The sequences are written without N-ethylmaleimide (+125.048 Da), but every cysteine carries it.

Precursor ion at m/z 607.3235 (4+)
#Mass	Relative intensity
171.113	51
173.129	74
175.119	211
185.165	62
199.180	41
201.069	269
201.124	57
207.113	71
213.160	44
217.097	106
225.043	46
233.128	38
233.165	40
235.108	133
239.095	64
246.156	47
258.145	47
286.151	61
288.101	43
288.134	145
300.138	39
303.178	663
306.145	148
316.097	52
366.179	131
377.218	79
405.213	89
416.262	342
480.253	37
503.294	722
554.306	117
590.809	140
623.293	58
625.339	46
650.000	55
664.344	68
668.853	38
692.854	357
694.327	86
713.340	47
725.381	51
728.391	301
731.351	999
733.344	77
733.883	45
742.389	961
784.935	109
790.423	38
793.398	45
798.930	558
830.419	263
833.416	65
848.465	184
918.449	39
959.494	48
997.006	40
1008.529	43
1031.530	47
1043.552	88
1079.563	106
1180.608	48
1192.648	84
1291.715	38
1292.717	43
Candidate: FSAVADKNPLHFGVIVCSLGAR - 0.99
Modified residues: only the fixed ones
Precursor error: +3.0 ppm
Bond coverage: 16 of 21
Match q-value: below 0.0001
Order taken from the database: F1-S2, A5-N8, P9-L10
Matched peaks: int(AV) = 171.113 | int(SL-CO) = 173.129 | y1 = 175.119 | int(VI-CO) = 185.165 | int(SL) = 201.124 | a2 = 207.113 | int(VI) = 213.160 | b2-H2O = 217.097 | b2 = 235.108 | y2 = 246.156 | int(SAV) = 258.145 | y3-NH3 = 286.151 | int(CS-CO) = 288.101 | b3-H2O = 288.134 | y3 = 303.178 | b3 = 306.145 | int(CS) = 316.097 | y6 2+ = 366.179 | a4 = 377.218 | b4 = 405.213 | y4 = 416.262 | y5 = 503.294 | b11 2+ = 590.809 | b12 2+ = 664.344 | b13 2+ = 692.854 | y6-H2O = 713.340 | y6 = 731.351 | b14 2+ = 742.389 | b15-NH3 2+ = 790.423 | b15 2+ = 798.930 | y7 = 830.419 | b8 = 833.416 | b16 2+ = 848.465 | b18-H2O 2+ = 997.006 | b10 = 1043.552 | b11 = 1180.608

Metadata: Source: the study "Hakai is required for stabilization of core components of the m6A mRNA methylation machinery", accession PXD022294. The sample material stems from Drosophila melanogaster. Sample conditions: strain: S2R+; material: cells; genotype: control knockdown (lacZ dsRNA). Proteins were digested with trypsin. Fragment spectra were generated by HCD and measured on Q Exactive Plus.